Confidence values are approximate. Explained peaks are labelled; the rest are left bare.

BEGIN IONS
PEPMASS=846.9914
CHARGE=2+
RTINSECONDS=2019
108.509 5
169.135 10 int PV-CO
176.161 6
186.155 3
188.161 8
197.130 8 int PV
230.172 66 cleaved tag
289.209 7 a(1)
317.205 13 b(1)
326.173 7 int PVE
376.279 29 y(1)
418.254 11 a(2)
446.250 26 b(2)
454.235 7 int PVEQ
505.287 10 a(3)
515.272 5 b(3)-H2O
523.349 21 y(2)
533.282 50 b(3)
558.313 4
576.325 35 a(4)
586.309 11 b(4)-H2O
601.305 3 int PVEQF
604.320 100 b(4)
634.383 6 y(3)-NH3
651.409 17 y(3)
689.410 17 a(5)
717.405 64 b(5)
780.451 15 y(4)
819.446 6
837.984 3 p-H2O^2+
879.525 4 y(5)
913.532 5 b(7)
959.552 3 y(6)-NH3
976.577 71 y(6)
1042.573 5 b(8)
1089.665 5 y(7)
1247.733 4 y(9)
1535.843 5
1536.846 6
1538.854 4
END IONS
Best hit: [TMT6plex]-SESAIPVEQFK[TMT6plex] - 0.99
Modifications: a TMT 6/10/11-plex tag on the N-terminus and a TMT 6/10/11-plex tag on K11 | Molecular formula: C71[13C]8H127N15[15N]2O23 | Theoretical neutral mass: 1691.9500 Da | Bonds covered: 10 of 10 | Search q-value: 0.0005 | Measured neutral mass: 1691.968 Da | Residues the ladder does not order: none

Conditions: The proteins were cleaved with trypsin. For these spectra the fragmentation method was HCD.